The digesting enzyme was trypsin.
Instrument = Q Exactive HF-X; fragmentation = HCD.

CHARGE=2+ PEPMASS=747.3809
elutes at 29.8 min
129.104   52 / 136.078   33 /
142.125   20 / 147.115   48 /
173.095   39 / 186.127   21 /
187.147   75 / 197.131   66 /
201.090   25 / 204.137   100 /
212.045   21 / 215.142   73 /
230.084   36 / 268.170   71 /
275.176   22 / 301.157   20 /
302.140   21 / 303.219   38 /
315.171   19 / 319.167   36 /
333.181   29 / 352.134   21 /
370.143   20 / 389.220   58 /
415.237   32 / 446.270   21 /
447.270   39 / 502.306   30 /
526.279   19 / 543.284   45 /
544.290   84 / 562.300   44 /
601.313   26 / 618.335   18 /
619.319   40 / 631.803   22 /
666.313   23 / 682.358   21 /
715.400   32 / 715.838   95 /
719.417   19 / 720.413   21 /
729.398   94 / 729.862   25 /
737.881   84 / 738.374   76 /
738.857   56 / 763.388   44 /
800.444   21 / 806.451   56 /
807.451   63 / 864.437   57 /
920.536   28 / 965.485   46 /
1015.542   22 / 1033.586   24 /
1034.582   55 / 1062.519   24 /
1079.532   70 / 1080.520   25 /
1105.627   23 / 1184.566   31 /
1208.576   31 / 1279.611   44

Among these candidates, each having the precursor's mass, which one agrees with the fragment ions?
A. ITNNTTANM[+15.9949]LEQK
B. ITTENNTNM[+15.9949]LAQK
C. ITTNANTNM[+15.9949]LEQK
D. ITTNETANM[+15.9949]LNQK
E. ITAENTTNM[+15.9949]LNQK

Candidate E, ITAENTTNM[+15.9949]LNQK. Tally of matched b and y ions: 4 for A, 4 for B, 4 for C, 7 for D and 11 for E.

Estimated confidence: near certain
Peak labels: precursor-H2O(2+) (738.374) | a2 (187.147) | b2 (215.142) | b3-H2O (268.170) | y9 (1079.532) | b2-H2O (197.131) | y3 (389.220) | y7 (864.437) | y1-H2O (129.104) | y1 (147.115) | y8 (965.485) | y11 (1279.611) | y6 (763.388) | y10 (1208.576) | y4 (502.306) | y11-NH3(2+) (631.803) | y2 (275.176) | int. TAE (302.140)